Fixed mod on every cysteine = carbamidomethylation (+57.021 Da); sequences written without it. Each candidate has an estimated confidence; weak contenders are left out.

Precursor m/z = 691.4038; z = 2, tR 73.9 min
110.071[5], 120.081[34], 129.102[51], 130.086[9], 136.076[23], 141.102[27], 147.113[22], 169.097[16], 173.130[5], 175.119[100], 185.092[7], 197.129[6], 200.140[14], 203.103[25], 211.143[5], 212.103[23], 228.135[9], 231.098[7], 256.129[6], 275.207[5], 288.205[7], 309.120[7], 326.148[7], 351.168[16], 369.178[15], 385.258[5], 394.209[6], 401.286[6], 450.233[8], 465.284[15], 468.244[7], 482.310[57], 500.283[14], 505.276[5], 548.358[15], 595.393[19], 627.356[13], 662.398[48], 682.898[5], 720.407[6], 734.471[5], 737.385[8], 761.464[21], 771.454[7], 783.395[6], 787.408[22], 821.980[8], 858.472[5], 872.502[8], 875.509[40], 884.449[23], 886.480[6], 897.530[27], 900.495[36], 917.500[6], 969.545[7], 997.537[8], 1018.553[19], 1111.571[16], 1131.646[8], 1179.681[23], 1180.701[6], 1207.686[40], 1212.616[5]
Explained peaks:
  136.076 imm. Y
  175.119 y1
  197.129 a2
  211.143 internal LP
  288.205 y2
  351.168 b4-H2O
  369.178 b4
  385.258 y3
  394.209 b7++
  450.233 b5-H2O
  465.284 y4-NH3
  468.244 b5
  482.310 y4
  595.393 y5
  734.471 y6-NH3
  787.408 b7
  872.502 a8
  897.530 y7-NH3
  900.495 b8
  1207.686 b11
Potential peptides:
  [Gln->pyro-Glu]-QIGSVYRLPPLR	almost certain
Calculated mass: 1380.7878 Da | Bonds covered: 7 of 11 | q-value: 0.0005 | From protein: Histidine-rich glycoprotein (HRG, P04196) | Residues: 454-465 | Neutral mass: 1380.793 Da | Residues the ladder does not order: Q1-S4, Y6-R7

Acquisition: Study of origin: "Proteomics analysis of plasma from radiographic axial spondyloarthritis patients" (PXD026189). Material from Homo sapiens was analysed. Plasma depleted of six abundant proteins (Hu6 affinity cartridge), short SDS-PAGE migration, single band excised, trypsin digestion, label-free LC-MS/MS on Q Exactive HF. Recorded for this sample: material: depleted plasma; treatment: adalimumab; clinical group: axial spondyloarthritis, non-responder. The protease here was trypsin. Spectra from Q Exactive HF.